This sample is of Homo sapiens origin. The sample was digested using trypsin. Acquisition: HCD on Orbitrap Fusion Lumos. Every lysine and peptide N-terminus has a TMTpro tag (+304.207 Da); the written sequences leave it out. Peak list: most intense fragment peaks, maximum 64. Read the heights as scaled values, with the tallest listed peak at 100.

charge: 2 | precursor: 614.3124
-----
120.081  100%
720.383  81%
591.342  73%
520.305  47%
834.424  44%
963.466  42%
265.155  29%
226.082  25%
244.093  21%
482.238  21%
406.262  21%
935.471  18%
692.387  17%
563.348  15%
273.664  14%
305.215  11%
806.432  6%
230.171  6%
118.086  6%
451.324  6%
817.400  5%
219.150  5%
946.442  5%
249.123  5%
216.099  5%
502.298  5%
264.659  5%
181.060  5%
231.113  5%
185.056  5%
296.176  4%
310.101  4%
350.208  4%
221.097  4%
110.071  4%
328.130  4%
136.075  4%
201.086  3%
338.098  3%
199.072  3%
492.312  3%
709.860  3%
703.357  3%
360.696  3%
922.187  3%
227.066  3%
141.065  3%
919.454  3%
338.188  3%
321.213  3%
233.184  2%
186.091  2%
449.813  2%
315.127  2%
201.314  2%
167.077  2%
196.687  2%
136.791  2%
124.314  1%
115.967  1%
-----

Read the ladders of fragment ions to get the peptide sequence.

The precursor, m/z 614.3124 with charge state 2+, has neutral mass 1226.610 Da.

b series, read from the N-terminus, beginning at a proton (1.007):
b1 406.262: +405.255 = T with the terminal +304.21
b2 520.305: +114.043 = N
b3 591.342: +71.037 = A
b4 720.383: +129.041 = E
b5 834.424: +114.041 = N
b6 963.466: +129.042 = E
From the final b ion to the full peptide (MH+, water subtracted): 246.14 = possibly F + V (order not shown)

From these steps alone: TNAENE[246.14 Da].

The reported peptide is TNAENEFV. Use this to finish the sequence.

FV weighs 246.137, for the gap of 246.14.
Its calculated mass is 1226.610 Da, and the precursor gives 1226.610.

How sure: secure
Ion assignments: [(118.09, "y1"), (120.08, "F immonium"), (201.09, "int. AE"), (216.10, "int. EN-CO"), (226.08, "int. EN-H2O"), (244.09, "int. EN"), (265.16, "y2"), (305.22, "cleaved tag"), (406.26, "b1"), (492.31, "a2"), (502.30, "b2-H2O"), (520.31, "b2"), (563.35, "a3"), (591.34, "b3"), (692.39, "a4"), (703.36, "b4-NH3"), (720.38, "b4"), (806.43, "a5"), (817.40, "b5-NH3"), (834.42, "b5"), (935.47, "a6"), (946.44, "b6-NH3"), (963.47, "b6")]